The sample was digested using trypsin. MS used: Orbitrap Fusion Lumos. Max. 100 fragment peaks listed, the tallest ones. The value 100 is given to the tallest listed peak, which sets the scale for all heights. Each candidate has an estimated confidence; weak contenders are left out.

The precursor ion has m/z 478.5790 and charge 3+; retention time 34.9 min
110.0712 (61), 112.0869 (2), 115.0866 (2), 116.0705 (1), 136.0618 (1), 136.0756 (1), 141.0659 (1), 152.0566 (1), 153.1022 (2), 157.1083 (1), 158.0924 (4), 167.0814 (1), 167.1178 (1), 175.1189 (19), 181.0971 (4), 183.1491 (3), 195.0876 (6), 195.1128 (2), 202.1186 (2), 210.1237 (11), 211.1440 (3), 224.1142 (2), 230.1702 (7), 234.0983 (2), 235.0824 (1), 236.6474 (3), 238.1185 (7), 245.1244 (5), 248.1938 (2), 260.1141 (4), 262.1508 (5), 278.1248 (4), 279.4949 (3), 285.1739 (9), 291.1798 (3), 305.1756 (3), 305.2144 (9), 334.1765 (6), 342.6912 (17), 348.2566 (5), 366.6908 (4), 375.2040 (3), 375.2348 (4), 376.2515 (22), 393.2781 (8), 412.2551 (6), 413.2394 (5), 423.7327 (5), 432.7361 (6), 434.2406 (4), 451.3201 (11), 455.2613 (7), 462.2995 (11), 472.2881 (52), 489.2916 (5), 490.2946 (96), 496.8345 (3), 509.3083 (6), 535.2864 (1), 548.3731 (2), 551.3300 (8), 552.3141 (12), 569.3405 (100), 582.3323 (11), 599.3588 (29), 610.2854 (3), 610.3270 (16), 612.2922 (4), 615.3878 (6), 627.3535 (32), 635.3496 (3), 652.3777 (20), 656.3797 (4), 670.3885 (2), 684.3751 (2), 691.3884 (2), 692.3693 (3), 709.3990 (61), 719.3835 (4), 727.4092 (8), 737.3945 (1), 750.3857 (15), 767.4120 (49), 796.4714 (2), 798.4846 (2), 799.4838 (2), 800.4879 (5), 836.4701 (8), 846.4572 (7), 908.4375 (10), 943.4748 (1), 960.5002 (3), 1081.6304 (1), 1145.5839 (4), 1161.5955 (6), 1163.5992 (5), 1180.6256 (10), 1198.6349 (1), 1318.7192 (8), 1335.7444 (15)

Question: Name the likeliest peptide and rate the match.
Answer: (tmtpro)-ANHGT(ph)PPLSR - 99%

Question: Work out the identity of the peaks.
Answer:
175.1189: y1
262.1508: y2
375.2348: y3
472.2881: y4
236.6474: y4++
569.3405: y5
285.1739: y5++
376.2515: b1
490.2946: b2
627.3535: b3
684.3751: b4
342.6912: b4++
157.1083: y1-H2O
158.0924: y1-NH3
245.1244: y2-NH3
455.2613: y4-NH3
551.3300: y5-H2O
552.3141: y5-NH3
652.3777: y6-H3PO4
709.3990: y7-H3PO4
846.4572: y8-H3PO4
423.7327: y8-H3PO4++
960.5002: y9-H3PO4
610.3270: b3-NH3
305.1756: b3-H2O++
334.1765: b4-NH3++
767.4120: b5-H3PO4
432.7361: b6-H3PO4++
348.2566: a1
462.2995: a2
599.3588: a3
656.3797: a4
167.1178: internal-PP-CO
183.1491: internal-PL-CO
195.0876: internal-HG
195.1128: internal-PP
211.1440: internal-PL
110.0712: Imm-H
112.0869: Imm-R-NH3
305.2144: cleaved tag

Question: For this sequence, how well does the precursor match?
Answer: A theoretical m/z of 478.5789 puts the error at +0.2 ppm.

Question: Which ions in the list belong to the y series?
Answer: y1, y2, y3, y4 and y5.